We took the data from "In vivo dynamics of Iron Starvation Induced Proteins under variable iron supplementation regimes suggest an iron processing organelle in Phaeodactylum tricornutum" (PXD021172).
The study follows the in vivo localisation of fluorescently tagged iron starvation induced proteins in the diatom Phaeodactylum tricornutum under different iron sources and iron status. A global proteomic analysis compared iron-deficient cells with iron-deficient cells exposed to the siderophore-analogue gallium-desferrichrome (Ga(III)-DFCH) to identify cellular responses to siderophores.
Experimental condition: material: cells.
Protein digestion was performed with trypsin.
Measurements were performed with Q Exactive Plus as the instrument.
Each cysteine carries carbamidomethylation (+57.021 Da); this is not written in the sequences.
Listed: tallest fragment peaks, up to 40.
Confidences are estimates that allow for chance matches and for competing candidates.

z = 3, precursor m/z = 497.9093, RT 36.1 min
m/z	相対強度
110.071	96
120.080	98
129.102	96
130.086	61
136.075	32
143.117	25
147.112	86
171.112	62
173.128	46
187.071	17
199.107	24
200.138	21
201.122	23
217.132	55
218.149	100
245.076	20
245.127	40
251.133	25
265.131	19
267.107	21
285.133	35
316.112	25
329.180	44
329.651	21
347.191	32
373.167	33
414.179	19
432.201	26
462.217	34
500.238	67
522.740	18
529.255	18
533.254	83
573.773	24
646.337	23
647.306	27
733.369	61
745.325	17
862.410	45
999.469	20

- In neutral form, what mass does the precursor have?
  Evaluating 3 × (m/z − 1.00728) gives 1490.706 Da.

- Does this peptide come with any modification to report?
  Nope.

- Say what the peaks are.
  147.11 (y1), 218.15 (y2), 347.19 (y3), 462.22 (y4), 533.25 (y5), 646.34 (y6), 733.37 (y7), 862.41 (y8), 999.47 (y9), 500.24 (y9^2+), 573.77 (y10^2+), 647.31 (y11^2+), 199.11 (b2), 129.10 (y1-H2O), 130.09 (y1-NH3), 200.14 (y2-H2O), 201.12 (y2-NH3), 329.18 (y3-H2O), 171.11 (a2), 187.07 (int. AD), 217.13 (int. PF-CO), 245.08 (int. DE), 245.13 (int. PF), 267.11 (int. HE), 285.13 (int. FH), 316.11 (int. ADE), 432.20 (int. FFH), 529.26 (int. PFFH), 745.33 (int. PFFHES), 110.07 (imm(H)), 120.08 (imm(F))

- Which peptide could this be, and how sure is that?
  TPFFHESIADEAK
Est. probability: 99%

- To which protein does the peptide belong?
  CSD domain-containing protein (PHATRDRAFT_47905, B7G5B5), residues 131 to 143.